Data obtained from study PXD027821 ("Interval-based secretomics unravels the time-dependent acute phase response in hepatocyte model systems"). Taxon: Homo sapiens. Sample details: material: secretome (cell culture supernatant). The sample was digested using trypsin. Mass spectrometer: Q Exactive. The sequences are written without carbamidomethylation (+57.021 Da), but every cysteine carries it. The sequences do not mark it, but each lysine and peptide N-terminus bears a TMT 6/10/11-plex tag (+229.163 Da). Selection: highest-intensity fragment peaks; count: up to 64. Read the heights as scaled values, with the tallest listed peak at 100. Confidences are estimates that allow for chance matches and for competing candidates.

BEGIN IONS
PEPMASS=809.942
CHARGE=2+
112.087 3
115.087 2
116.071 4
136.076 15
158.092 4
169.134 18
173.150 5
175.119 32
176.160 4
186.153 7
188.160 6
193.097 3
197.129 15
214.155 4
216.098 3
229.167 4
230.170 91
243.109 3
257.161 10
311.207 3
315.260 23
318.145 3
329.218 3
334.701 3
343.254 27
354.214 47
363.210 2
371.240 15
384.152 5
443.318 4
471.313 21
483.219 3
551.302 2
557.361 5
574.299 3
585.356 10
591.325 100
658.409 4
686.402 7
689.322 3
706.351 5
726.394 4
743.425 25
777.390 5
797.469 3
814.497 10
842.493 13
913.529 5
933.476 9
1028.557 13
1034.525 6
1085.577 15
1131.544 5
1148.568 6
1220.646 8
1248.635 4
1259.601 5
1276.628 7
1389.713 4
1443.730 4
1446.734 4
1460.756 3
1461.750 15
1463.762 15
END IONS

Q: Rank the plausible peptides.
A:
1. LQNTGVADGYPVR: 0.99

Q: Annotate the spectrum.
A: 591.325 = y5; 230.170 = cleaved tag; 354.214 = y3-NH3; 175.119 = y1; 343.254 = b1; 743.425 = b5; 315.260 = a1; 471.313 = b2; 169.134 = int(PV-CO); 197.129 = int(PV); 371.240 = y3; 136.076 = imm. Y; 1085.577 = b9; 1028.557 = b8; 842.493 = b6; 814.497 = a6; 257.161 = y2-NH3; 585.356 = b3; 933.476 = y9; 1220.646 = a10; 1276.628 = y12; 686.402 = b4; 1034.525 = y10; 1148.568 = y11; 777.390 = y7; 1131.544 = y11-NH3; 913.529 = b7; 557.361 = a3; 706.351 = y6; 1259.601 = y12-NH3; 443.318 = a2; 1248.635 = b10; 658.409 = a4; 158.092 = y1-NH3; 726.394 = b5-NH3; 318.145 = int(GYP); 112.087 = imm. R-NH3; 689.322 = y6-NH3; 243.109 = int(QN); 216.098 = int(NT); 574.299 = y5-NH3

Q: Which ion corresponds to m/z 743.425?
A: m/z 743.425 is b5: the first 5 residues (LQNTG), charge 1+.

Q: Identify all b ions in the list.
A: b1, b2, b3, b4, b5, b6, b7, b8, b9 and b10.

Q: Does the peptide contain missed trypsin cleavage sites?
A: The peptide contains none.

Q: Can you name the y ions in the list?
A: y1, y3, y5, y6, y7, y9, y10, y11 and y12.